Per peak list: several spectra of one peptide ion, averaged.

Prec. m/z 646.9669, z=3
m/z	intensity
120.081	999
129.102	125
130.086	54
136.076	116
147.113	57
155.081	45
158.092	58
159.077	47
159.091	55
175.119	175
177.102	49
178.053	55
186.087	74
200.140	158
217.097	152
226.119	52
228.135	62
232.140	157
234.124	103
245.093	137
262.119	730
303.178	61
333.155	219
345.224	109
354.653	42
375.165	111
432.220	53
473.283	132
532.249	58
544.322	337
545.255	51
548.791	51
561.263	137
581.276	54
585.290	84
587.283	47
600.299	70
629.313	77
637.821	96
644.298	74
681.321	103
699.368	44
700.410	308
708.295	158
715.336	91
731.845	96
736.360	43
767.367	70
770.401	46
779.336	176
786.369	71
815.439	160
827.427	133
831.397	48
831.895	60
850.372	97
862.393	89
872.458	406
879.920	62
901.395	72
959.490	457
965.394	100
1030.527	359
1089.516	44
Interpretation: NIKVDEAGFDAAM[Oxidation]EEQR [high, 99%]
Calculated mass: 1937.8789 Da
Intensity explained: 33%
Backbone bonds with an ion: 12 of 16
Order taken from the database: N1-I2, K3-E6
Marked peaks: 120.08 immonium F, 158.09 y(1)-NH3, 175.12 y(1), 200.14 a(2), 228.14 b(2), 303.18 y(2), 354.65 y(5)(2+), 432.22 y(3), 561.26 y(4), 644.30 y(5)-CH4SO, 699.37 b(6), 708.30 y(5), 715.34 y(6)-CH4SO, 770.40 b(7), 779.34 y(6), 786.37 y(7)-CH4SO, 827.43 b(8), 850.37 y(7), 901.40 y(8)-CH4SO, 965.39 y(8), 1089.52 b(10)

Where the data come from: The sample was prepared from Escherichia coli. Precursor fragmentation: HCD.